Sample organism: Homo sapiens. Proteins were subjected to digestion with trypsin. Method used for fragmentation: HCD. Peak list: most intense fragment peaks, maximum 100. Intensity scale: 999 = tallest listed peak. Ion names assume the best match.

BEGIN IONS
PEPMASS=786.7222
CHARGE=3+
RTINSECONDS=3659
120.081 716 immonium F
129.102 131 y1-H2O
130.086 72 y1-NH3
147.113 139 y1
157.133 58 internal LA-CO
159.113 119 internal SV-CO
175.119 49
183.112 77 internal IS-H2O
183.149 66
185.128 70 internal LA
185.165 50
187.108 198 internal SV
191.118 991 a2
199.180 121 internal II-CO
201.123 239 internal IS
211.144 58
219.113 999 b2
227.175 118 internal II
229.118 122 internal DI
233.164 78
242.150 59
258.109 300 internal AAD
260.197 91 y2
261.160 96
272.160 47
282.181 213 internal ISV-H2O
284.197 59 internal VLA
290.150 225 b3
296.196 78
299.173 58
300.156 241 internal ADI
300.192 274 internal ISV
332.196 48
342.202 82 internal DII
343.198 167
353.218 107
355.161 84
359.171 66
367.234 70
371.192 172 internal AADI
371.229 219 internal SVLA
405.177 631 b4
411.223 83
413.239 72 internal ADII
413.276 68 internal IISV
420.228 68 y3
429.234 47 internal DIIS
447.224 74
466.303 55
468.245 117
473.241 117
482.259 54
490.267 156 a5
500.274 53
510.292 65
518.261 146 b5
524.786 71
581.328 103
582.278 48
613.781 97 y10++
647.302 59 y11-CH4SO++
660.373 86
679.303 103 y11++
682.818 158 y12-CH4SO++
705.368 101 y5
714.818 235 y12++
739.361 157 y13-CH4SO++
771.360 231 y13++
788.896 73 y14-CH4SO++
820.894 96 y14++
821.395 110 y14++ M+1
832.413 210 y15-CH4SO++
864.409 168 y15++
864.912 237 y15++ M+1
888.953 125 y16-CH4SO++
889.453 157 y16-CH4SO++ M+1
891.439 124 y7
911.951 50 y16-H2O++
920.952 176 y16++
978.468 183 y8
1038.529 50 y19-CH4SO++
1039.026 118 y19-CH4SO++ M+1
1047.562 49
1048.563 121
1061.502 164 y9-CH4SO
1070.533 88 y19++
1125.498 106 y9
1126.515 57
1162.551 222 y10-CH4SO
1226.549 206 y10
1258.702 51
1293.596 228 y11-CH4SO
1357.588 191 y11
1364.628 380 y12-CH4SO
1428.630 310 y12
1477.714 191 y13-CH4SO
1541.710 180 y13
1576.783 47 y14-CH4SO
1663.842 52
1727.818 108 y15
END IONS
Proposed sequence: FAADIISVLAMTM(ox)SGEREC(cam)LK (99%)
PTMs: oxidation on M13 and carbamidomethylation on C19
Calculated monoisotopic mass: 2357.1429 Da
Error: +0.8 ppm
Bond coverage: 17 of 20
Protein match: 26S proteasome non-ATPase regulatory subunit 2 (PSMD2, Q13200)
Position in protein: 121-141
Species: Homo sapiens